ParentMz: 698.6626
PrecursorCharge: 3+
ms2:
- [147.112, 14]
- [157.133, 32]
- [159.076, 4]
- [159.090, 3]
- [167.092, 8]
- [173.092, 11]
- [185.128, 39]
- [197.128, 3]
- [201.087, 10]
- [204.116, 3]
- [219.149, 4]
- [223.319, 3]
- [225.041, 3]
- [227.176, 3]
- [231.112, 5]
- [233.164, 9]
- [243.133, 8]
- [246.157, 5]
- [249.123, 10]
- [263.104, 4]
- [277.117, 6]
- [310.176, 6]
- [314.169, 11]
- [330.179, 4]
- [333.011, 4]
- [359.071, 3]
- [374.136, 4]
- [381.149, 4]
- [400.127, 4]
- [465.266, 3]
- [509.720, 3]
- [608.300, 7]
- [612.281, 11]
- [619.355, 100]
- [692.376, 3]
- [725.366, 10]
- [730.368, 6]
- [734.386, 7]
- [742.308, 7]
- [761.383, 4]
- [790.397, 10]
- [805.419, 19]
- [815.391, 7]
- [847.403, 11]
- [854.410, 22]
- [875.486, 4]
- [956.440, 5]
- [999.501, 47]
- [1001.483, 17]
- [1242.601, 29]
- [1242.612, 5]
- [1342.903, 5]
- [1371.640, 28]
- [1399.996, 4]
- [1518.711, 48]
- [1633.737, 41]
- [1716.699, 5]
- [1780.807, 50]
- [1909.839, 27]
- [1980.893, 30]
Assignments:
619.355,y5
1780.807,y14
1518.711,y12
999.501,y8
1633.737,y13
185.128,b2
157.133,a2
1980.893,y16
1242.601,y10
1371.640,y11
1909.839,y15
805.419,y7
173.092,int. AE-CO
314.169,b3
201.087,int. AE
249.123,int. EF-CO
734.386,y6
277.117,int. EF
246.157,y2
381.149,int. H(cam)AD
263.104,int. FD
159.090,immonium W
Matches:
* LAEFDFEGWH(cam)ADPYIAR, probability 90%
PTMs: carbamidomethylation on H10; Monoisotopic mass: 2092.9643 Da; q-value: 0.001; Neutral mass: 2092.966 Da; Residues the ladder does not order: G8-W9, P13-I15, A16-R17

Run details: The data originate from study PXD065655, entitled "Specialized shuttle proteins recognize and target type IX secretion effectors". Organism(s): Flavobacterium johnsoniae. Recorded for this sample: strain: CJ1827 (streptomycin-resistant derivative of ATCC 17061); material: cell lysate; medium: Casitone Yeast Extract (CYE); extract: anti-GFP co-immunoprecipitation after DSSO cross-linking. The protease used was trypsin. These spectra were measured on Q Exactive Plus. Processing: isotope clusters collapsed and converted to charge 1; other peaks left as measured.